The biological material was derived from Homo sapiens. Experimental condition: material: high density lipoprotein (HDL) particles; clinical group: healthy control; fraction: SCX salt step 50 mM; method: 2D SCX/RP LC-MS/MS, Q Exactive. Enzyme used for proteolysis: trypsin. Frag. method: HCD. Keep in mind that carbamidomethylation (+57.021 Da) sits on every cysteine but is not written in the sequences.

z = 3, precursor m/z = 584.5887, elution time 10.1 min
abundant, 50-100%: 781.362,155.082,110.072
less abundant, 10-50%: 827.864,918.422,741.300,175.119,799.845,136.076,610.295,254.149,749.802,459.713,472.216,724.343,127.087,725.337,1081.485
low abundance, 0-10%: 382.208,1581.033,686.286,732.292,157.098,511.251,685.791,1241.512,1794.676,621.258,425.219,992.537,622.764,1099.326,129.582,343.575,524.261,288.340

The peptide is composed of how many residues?
It contains 15 residues.

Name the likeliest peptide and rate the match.
PGVQECYHGNGQSYR (confidence 0.99)

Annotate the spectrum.
110.072 H immonium | 127.087 a(2) | 136.076 Y immonium | 155.082 b(2) | 157.098 int(GV) | 175.119 y(1) | 254.149 b(3) | 382.208 b(4) | 425.219 y(3) | 459.713 y(8)++ | 511.251 b(5) | 610.295 y(5) | 621.258 y(10)++ | 685.791 y(11)++ | 686.286 y(11)++ 13C | 724.343 y(6) | 741.300 y(12)-NH3++ | 749.802 y(12)++ | 781.362 y(7) | 827.864 y(14)++ | 918.422 y(8) | 1081.485 y(9) | 1241.512 y(10)

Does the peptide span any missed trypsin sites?
None.

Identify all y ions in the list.
y1, y3, y5, y6, y7, y8, y9, y10, y11, y12 and y14.

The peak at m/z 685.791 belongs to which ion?
It is y(11)++ at m/z 685.791: the last 11 residues (ECYHGNGQSYR), charge 2+.

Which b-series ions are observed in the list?
b2, b3, b4 and b5.